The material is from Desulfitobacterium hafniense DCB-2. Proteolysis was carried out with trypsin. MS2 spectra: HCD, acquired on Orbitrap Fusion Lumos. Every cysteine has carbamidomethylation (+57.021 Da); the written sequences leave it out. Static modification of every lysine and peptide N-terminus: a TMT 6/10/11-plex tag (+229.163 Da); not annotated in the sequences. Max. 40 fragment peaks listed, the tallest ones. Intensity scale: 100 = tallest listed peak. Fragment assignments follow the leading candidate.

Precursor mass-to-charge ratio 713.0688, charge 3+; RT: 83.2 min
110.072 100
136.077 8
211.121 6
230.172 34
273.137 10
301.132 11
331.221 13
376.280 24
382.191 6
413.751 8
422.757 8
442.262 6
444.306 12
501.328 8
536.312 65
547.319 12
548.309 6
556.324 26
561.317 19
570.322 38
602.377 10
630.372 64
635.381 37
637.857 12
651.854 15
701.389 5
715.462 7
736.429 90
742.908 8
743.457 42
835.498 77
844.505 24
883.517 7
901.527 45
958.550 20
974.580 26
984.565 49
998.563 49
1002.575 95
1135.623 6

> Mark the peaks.
376.280  y1
536.312  y2
635.381  y3
736.429  y4
835.498  y5
998.563  y6
1135.623  y7
331.221  b1
444.306  b2
501.328  b3
630.372  b4
743.457  b5
844.505  b6
901.527  b7
1002.575  b8
570.322  b9(2+)
651.854  b10(2+)
701.389  b11(2+)
883.517  b7-H2O
984.565  b8-H2O
561.317  b9-H2O(2+)
742.908  b12-H2O(2+)
602.377  a4
715.462  a5
974.580  a8
273.137  internal HY-CO
301.132  internal HY
110.072  imm. H
136.077  imm. Y
230.172  cleaved tag

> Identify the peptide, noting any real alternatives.
TIGEITGTHYVTVCK, near certain

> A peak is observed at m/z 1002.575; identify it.
Identity of m/z 1002.575: b8 - the first 8 residues (TIGEITGT), charge 1+.